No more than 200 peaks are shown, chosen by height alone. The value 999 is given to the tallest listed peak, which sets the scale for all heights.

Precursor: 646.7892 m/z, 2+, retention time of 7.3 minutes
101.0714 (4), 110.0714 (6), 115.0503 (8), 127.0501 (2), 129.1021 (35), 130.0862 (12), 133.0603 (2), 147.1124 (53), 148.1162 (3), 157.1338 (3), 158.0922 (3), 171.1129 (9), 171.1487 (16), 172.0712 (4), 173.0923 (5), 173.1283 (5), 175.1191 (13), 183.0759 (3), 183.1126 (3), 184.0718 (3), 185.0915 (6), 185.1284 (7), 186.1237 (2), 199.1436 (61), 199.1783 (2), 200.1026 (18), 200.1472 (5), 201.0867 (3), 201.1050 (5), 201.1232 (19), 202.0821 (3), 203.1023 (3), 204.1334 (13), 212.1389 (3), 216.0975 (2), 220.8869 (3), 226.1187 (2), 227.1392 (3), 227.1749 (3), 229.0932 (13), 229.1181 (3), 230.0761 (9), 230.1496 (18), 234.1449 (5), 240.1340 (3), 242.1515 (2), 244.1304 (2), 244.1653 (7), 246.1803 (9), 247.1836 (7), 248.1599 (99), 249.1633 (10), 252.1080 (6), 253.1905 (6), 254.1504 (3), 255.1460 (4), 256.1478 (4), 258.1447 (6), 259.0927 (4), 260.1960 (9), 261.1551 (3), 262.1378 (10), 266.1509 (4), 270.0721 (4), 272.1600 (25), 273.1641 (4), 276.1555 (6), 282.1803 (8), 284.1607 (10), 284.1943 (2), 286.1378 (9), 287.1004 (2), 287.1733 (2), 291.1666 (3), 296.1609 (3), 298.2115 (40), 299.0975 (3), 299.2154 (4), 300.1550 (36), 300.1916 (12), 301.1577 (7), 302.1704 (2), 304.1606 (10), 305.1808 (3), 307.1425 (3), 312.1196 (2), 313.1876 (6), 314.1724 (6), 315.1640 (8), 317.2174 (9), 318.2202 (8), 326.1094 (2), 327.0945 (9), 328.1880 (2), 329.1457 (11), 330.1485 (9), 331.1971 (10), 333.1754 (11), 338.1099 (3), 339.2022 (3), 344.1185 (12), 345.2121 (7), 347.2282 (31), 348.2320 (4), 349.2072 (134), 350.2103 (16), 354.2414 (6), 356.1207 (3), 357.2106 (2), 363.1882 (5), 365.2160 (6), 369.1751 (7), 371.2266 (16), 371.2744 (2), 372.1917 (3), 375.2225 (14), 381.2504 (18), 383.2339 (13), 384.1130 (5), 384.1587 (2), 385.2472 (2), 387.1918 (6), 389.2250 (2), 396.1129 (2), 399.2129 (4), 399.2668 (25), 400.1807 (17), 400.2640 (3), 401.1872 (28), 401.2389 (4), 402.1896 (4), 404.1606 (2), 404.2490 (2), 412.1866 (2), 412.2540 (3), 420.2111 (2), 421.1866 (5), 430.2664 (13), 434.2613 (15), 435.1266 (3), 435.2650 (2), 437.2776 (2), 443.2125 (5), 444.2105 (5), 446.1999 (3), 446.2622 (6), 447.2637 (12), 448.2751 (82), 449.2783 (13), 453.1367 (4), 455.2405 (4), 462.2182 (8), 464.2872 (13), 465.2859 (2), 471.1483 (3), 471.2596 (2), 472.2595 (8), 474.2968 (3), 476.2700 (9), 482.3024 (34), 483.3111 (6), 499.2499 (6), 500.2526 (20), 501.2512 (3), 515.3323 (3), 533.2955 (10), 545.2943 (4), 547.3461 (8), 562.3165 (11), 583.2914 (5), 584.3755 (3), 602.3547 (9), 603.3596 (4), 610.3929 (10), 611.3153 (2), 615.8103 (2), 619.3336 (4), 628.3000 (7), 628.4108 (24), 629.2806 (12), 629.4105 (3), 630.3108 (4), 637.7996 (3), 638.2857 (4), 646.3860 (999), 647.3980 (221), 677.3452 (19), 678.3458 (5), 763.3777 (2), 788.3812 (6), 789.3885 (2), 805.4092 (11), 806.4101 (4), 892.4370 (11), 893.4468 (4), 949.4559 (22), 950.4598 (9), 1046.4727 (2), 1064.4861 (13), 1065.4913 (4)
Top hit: GGNDGSQDQSSLK
Confidence: 0.99
Modified residues: none | Molecular formula: C49H81N17O24 | Calculated monoisotopic mass: 1291.5640 Da | Precursor error: -0.1 ppm | Share of listed intensity explained: 11% | Neutral mass: 1291.564 Da | Residues whose order the peaks leave open: none
Explained peaks:
101.0714	immonium Q
115.0503	b2
129.1021	y1-H2O
130.0862	y1-NH3
147.1124	y1
148.1162	y1+i
229.0932	b3
260.1960	y2
326.1094	b4-H2O
327.0945	b4-NH3
344.1185	b4
347.2282	y3
348.2320	y3+i
384.1130	b5-NH3
434.2613	y4
435.2650	y4+i
471.1483	b6-NH3
545.2943	y5-NH3
562.3165	y5
677.3452	y6
678.3458	y6+i
788.3812	y7-NH3
789.3885	y7-NH3+i
805.4092	y7
806.4101	y7+i
892.4370	y8
893.4468	y8+i
949.4559	y9
950.4598	y9+i
1046.4727	y10-H2O
1064.4861	y10
1065.4913	y10+i

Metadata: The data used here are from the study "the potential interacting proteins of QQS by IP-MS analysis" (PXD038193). Sample organism: Arabidopsis thaliana. Recorded for this sample: material: anthers; time: flower stage 12-15; genotype: QQS overexpression (35S:QQS-GFP); extract: anti-GFP immunoprecipitation. Digestion of the proteins employed trypsin. The instrument in this experiment was LTQ; ions were fragmented by HCD.